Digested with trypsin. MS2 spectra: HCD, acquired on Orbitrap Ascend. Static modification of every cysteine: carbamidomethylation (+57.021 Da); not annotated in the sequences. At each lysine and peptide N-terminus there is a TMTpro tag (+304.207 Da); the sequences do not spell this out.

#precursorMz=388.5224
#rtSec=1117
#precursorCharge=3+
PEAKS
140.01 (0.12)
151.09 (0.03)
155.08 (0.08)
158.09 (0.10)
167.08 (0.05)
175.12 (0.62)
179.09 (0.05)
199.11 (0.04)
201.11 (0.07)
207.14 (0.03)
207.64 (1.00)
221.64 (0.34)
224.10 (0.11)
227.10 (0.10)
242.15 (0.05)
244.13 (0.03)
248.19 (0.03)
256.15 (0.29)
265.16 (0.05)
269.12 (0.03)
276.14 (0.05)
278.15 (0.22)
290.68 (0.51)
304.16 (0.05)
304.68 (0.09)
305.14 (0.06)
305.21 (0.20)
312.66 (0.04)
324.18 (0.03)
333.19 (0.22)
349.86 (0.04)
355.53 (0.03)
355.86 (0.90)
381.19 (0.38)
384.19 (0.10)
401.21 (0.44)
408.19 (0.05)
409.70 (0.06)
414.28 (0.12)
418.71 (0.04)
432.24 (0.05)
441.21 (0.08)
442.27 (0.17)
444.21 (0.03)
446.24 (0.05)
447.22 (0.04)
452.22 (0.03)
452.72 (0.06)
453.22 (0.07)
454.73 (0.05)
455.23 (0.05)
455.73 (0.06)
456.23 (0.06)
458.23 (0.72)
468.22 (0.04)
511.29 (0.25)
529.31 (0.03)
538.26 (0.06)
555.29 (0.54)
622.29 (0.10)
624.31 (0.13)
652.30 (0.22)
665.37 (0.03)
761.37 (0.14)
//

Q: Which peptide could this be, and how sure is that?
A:
1) HS[Phospho]PGPER: secure

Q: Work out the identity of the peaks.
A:
- y1+, 175.12
- y2+, 304.16
- y3+, 401.21
- y3++, 201.11
- y4+, 458.23
- y5+, 555.29
- y5++, 278.15
- b1+, 442.27
- b1++, 221.64
- b2++, 305.14
- y1-NH3+, 158.09
- y3-NH3+, 384.19
- y4-NH3+, 441.21
- y5-NH3+, 538.26
- y6-H3PO4+, 624.31
- y6-H3PO4++, 312.66
- b2-H3PO4+, 511.29
- b2-H3PO4++, 256.15
- b3-H3PO4++, 304.68
- b4-H3PO4+, 665.37
- b4-H3PO4++, 333.19
- b6-H3PO4++, 446.24
- a1+, 414.28
- p-H3PO4+++, 355.86
- internal-PG, 155.08
- internal-PE-CO, 199.11
- internal-PE, 227.10
- tag ion, 305.21

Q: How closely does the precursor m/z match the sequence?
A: By calculation the m/z is 388.5225, which means an error of -0.3 ppm.

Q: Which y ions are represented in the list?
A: y1, y2, y3, y4 and y5.

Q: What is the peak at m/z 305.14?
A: Assignment for m/z 305.14: b2++, i.e. the first 2 residues (HS), charge 2+.

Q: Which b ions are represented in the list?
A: b1 and b2.